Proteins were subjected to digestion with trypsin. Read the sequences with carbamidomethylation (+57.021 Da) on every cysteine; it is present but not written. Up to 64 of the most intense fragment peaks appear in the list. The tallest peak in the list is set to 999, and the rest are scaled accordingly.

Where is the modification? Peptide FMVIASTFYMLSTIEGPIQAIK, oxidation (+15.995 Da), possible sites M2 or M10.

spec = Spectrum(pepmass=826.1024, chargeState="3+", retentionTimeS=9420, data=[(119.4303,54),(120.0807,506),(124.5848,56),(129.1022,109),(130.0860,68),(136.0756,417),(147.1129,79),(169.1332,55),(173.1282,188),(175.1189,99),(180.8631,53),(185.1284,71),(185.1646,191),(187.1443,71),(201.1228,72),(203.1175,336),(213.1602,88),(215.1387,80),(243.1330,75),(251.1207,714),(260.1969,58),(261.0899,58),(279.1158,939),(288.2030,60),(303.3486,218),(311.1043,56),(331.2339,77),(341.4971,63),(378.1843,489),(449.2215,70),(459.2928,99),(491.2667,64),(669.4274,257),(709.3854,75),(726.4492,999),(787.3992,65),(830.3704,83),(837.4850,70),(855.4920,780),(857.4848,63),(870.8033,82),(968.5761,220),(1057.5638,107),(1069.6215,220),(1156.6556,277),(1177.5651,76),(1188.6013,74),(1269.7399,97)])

M10 carries the modification: FMVIASTFYM(+15.99)LSTIEGPIQAIK. Checked against b2 at 279.1158, b3 at 378.1843 and b4 at 491.2667: M10 fits, no fit for M2.

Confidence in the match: near certain
Annotation:
147.11  y1
260.20  y2
331.23  y3
459.29  y4
669.43  y6
726.45  y7
855.49  y8
968.58  y9
1069.62  y10
1156.66  y11
1269.74  y12
279.12  b2
378.18  b3
491.27  b4
129.10  y1-H2O
130.09  y1-NH3
837.49  y8-H2O
251.12  a2
173.13  internal-LS-CO
185.13  internal-IA
185.16  internal-VI-CO
187.14  internal-TI-CO
201.12  internal-LS
213.16  internal-VI
215.14  internal-TI
243.13  internal-IE
311.10  internal-YM(+15.99)
120.08  F immonium
136.08  Y immonium